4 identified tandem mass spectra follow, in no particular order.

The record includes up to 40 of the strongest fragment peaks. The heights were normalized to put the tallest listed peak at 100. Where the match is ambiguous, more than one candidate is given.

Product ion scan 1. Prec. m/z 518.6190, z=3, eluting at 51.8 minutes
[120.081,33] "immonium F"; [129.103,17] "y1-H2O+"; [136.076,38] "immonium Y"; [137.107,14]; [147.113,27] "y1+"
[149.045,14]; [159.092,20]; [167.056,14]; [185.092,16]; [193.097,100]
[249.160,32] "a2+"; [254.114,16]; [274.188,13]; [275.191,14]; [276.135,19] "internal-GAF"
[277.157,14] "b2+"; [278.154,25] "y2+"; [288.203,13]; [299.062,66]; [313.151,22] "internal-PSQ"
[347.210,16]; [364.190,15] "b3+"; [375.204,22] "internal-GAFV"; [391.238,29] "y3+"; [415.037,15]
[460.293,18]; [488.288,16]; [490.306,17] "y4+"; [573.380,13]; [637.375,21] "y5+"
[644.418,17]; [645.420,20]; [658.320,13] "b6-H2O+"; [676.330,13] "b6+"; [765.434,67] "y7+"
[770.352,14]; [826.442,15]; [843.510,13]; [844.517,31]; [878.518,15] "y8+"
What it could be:
1) LYSPSQIGAFVLMK (confidence 99%)
Formula: C73H116N16O19S; Mass error: +1.8 ppm; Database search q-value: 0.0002; Source protein: Stress-70 protein, mitochondrial (HSPA9, P38646); Position in protein: 160-173

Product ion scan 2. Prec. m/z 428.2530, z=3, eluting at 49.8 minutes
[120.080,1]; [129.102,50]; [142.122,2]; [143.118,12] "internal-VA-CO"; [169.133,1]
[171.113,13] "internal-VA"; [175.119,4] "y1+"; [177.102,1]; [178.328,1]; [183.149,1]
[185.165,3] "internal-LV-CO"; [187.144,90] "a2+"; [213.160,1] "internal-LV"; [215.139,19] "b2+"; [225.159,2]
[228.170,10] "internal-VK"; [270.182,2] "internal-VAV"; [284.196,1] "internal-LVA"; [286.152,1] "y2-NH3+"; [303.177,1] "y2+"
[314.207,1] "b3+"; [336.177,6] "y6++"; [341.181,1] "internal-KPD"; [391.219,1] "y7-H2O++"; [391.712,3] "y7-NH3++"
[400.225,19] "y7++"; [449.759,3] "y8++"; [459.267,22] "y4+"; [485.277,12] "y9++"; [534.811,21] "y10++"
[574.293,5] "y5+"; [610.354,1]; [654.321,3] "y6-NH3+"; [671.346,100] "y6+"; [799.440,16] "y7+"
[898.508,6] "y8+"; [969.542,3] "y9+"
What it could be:
1) TLVAVKPDGVQR (confidence 99%)
Formula: C56H99N17O17; Mass error: -2.6 ppm; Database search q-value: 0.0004; Source protein: Nucleoside diphosphate kinase, mitochondrial (NME4, O00746); Position in protein: 40-51

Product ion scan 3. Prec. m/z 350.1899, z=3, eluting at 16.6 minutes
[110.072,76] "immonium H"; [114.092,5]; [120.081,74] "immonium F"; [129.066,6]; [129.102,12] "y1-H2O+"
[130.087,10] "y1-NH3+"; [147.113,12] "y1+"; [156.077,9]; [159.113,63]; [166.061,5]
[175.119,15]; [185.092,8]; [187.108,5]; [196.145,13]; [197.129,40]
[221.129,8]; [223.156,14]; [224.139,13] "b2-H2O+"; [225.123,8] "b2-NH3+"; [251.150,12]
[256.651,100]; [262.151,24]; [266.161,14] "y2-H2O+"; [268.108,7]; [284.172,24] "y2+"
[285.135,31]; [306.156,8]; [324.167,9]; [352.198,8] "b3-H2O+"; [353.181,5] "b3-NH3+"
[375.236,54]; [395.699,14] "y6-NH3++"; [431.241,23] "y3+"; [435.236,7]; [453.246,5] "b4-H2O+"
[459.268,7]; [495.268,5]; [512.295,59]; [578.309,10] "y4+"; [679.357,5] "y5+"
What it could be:
1) QLQTFFHK (confidence 85%)
2) QIQTFFHK (confidence 15%)
Formula: C50H73N13O12; Mass error: -2.2 ppm; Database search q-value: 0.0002

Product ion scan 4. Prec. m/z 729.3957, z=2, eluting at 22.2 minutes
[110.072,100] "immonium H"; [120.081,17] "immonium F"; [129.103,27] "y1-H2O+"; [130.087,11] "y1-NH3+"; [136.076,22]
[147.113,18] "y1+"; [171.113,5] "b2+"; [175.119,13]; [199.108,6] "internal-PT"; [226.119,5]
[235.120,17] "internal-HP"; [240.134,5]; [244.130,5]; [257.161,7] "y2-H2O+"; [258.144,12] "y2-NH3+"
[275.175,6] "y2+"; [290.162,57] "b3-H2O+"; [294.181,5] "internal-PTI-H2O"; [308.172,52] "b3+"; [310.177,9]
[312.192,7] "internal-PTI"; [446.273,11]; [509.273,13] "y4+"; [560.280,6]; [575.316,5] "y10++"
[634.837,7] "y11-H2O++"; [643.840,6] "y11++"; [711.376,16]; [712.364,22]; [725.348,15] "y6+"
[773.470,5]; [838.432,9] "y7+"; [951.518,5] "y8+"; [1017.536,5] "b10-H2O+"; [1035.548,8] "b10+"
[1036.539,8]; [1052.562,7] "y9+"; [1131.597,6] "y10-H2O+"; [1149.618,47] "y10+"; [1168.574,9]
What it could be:
1) GIHPTIISESFQK picked at isotope +1 (confidence 90%)
Formula: C66H105N17O20

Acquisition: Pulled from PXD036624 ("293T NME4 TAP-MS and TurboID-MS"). Organism: Homo sapiens. Proteins were digested with trypsin. Spectra from Q Exactive HF, fragmentation method HCD.